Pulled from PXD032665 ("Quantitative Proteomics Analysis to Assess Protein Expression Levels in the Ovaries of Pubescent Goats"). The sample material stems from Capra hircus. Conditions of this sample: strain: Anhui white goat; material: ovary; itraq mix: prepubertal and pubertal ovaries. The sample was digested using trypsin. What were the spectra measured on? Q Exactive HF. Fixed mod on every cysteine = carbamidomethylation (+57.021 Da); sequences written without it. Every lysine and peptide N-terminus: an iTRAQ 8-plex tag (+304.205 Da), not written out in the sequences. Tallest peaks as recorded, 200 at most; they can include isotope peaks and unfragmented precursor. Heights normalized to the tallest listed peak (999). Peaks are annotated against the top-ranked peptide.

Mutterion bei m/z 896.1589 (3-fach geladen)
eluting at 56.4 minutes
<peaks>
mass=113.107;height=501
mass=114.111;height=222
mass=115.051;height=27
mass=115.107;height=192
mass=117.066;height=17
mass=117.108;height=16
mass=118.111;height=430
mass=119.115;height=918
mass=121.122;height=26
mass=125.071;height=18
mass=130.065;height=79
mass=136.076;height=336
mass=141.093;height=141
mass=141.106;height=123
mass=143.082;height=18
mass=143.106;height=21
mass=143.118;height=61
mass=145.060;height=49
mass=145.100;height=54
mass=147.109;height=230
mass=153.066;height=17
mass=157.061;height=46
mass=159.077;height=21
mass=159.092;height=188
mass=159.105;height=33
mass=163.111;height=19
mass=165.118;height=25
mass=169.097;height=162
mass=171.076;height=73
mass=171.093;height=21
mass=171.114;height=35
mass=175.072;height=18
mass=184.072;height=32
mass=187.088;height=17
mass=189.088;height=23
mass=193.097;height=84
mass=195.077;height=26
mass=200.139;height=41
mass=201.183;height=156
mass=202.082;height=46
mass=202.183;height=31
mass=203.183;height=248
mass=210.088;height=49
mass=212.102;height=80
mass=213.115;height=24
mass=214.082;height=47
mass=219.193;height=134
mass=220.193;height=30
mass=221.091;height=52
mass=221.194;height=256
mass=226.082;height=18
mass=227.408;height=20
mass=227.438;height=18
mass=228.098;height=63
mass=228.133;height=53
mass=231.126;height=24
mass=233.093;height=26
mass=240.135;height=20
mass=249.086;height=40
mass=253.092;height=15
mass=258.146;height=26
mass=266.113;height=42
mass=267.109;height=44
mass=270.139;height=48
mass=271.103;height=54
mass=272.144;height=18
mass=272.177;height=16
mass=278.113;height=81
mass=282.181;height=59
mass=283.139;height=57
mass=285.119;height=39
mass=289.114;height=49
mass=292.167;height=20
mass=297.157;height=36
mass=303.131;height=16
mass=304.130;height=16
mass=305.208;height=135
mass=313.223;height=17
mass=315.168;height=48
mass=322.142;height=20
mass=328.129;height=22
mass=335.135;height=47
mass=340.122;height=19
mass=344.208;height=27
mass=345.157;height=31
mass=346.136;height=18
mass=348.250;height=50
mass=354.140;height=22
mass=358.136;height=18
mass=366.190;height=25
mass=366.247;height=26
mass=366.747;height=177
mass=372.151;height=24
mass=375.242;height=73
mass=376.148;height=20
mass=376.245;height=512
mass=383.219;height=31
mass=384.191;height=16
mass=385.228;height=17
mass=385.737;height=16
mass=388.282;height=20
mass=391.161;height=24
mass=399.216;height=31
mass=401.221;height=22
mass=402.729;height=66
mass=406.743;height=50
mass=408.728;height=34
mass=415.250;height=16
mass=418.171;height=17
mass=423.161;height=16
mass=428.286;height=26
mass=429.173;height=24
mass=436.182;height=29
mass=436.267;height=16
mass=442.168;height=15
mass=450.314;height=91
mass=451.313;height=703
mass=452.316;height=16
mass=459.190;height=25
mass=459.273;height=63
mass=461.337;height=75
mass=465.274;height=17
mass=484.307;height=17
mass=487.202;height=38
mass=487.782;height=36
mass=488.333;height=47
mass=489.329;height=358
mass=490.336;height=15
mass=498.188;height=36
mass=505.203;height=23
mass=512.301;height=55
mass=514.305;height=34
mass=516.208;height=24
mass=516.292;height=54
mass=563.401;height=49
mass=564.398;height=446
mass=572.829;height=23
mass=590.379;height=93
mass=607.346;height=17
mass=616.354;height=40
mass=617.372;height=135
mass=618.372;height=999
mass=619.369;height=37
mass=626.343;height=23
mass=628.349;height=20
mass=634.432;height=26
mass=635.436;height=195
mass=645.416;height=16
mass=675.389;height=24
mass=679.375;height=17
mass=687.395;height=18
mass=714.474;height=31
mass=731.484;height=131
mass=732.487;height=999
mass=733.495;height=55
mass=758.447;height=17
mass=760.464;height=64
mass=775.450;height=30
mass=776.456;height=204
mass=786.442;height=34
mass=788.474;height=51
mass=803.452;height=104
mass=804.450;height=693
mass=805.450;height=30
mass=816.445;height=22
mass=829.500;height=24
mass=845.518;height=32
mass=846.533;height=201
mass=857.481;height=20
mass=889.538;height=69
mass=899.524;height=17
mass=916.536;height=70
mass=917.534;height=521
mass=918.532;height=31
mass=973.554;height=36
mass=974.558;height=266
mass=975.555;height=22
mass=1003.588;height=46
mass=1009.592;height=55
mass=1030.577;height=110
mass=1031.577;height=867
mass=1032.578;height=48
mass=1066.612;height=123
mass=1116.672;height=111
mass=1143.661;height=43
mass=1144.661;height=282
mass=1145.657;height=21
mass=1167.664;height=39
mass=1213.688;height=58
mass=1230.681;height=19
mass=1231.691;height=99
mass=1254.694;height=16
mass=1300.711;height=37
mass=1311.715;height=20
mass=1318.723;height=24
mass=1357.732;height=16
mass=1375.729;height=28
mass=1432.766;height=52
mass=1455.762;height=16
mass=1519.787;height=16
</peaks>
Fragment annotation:
451.313 y1
564.398 y2
635.436 y3
732.487 y4
366.747 y4++
846.533 y5
1009.592 y6
1066.612 y7
1167.664 y8
1254.694 y9
1311.715 y10
1455.762 y12
376.245 b1
489.329 b2
618.372 b3
804.450 b4
917.534 b5
974.558 b6
1031.577 b7
1144.661 b8
1231.691 b9
1318.723 b10
1432.766 b12
1519.787 b13
714.474 y4-H2O
829.500 y5-NH3
786.442 b4-H2O
899.524 b5-H2O
1213.688 b9-H2O
1300.711 b10-H2O
1357.732 b11-H2O
348.250 a1
461.337 a2
590.379 a3
776.456 a4
889.538 a5
1003.588 a7
1116.672 a8
115.051 internal-GG
117.066 internal-SG-CO
145.060 internal-SG
157.061 internal-SS-H2O
159.077 internal-TG
169.097 internal-PA
171.076 internal-ST-H2O
175.072 internal-SS
184.072 internal-SGG-H2O
189.088 internal-ST
193.097 internal-GY-CO
202.082 internal-SGG
212.102 internal-NP
221.091 internal-GY
228.133 internal-LGG
278.113 internal-YN
282.181 internal-PAL
283.139 internal-NPA
289.114 internal-SSGG
303.131 internal-GGST
335.135 internal-GYN
436.182 internal-TGYN
136.076 Y immonium
159.092 W immonium
305.208 tag ion
113.107 tag reporter
114.111 tag reporter
115.107 tag reporter
117.108 tag reporter
118.111 tag reporter
119.115 tag reporter
121.122 tag reporter
452.316 y1 isotope
490.336 b2 isotope
619.369 b3 isotope
733.495 y4 isotope
805.450 b4 isotope
918.532 b5 isotope
975.555 b6 isotope
1032.578 b7 isotope
1145.657 b8 isotope
Proposed sequence: ALEWLGGISSGGSTGYNPALK (0.99)
Chemical formula: C107[13C]14H192N30[15N]2O36
Precursor mass error: -1.4 ppm
Explained intensity: 71%
Cleavages seen: 20 of 20
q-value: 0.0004
From protein: Ig-like domain-containing protein (A0A452EH87)
Position in protein: 44-64
Stretches of unproven order: none